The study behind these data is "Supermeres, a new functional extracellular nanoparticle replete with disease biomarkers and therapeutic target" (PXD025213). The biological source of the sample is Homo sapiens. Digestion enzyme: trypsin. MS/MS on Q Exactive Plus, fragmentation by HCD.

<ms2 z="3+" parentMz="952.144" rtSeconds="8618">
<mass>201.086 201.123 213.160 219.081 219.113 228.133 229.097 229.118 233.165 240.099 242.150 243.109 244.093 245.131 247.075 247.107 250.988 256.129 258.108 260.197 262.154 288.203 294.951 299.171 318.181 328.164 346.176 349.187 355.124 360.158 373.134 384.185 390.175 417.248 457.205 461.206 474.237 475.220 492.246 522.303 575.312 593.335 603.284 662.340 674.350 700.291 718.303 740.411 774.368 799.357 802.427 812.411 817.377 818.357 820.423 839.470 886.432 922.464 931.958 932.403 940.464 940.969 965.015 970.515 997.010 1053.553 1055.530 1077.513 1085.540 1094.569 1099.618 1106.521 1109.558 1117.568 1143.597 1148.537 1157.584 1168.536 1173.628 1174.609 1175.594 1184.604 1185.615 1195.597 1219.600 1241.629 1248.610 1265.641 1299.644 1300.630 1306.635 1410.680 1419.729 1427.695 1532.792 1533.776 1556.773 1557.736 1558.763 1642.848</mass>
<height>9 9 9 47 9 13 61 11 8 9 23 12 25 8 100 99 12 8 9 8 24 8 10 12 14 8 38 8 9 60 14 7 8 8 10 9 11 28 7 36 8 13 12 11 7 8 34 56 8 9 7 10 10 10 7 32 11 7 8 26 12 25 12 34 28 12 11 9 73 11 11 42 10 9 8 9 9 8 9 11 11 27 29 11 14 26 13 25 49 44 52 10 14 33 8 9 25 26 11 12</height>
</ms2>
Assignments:
mz,ion
417.248,y4
575.312,y6
662.340,y7
886.432,y9
1106.521,y11
1219.600,y12
1306.635,y13
1419.729,y14
1532.792,y15
802.427,y16(2+)
940.464,y18(2+)
997.010,y19(2+)
1053.553,y20(2+)
1117.568,y21(2+)
1174.609,y22(2+)
247.075,b2
360.158,b3
201.123,y2-NH3
931.958,y18-NH3(2+)
219.081,a2
390.175,internal-FNQ
461.206,internal-IEM(ox)A
940.969,y18(2+) M+1
Matches:
  DMLFNQLIEM(ox)ALLSLGYSHSSAAQAK	99%
PTMs: oxidation on M10
Formula: C125H200N32O40S2
Calculated mass: 2853.4041 Da
Intensity explained: 27%
Bond coverage: 17 of 25
Protein: DNA-binding protein SATB1 (SATB1, Q01826)
Residues: 104-129
Protein's organism: Homo sapiens
Precursor neutral mass: 2853.410 Da
Residues the ladder does not order: D1-M2, E9-M10, G16-Y17, S18-H19, S21-A22, A23-K26